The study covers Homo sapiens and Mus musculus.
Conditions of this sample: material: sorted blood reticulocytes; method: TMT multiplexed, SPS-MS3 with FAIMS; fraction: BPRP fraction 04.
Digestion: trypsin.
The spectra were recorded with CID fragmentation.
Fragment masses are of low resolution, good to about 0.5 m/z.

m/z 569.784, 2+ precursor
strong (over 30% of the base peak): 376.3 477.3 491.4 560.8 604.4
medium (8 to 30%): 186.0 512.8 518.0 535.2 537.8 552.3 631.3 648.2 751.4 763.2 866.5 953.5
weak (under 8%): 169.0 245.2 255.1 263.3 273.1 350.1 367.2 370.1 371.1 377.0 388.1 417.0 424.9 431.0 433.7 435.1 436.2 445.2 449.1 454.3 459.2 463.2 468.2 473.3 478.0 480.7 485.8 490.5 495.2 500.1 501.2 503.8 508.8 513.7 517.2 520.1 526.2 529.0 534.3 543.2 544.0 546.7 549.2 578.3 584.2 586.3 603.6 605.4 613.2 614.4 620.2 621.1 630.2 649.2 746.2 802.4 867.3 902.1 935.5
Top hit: NASDM[Oxidation]IDK[TMT6plex]
Probability correct: 0.99
Mods: oxidation on M5 and a TMT 6/10/11-plex tag on K8 | Formula: C43[13C]4H80N11[15N]O18S | Theoretical neutral mass: 1137.5539 Da | Cleavages seen: 7 of 7 | Source protein: ATP synthase F(1) complex subunit gamma, mitochondrial (Atp5f1c, Q91VR2) | Taxon: Mus musculus | Neutral mass: 1137.553 Da
Peak annotations: y2+ = 491.4, y6++ = 477.3, parent-H2O++ = 560.8, y3+ = 604.4, y1+ = 376.3, y5+ = 866.5, y4+ = 751.4, y6+ = 953.5, b6+ = 648.2, y7++ = 512.8, b6-NH3+ = 631.3, b5+ = 535.2, b7+ = 763.2, b2+ = 186.0, b6-H2O+ = 630.2, y5++ = 433.7, b4+ = 388.1, a6+ = 620.2, b5-H2O+ = 517.2, y3+ M+1 = 605.4, b3+ = 273.1, b4-H2O+ = 370.1, b3-H2O+ = 255.1, b6+ M+1 = 649.2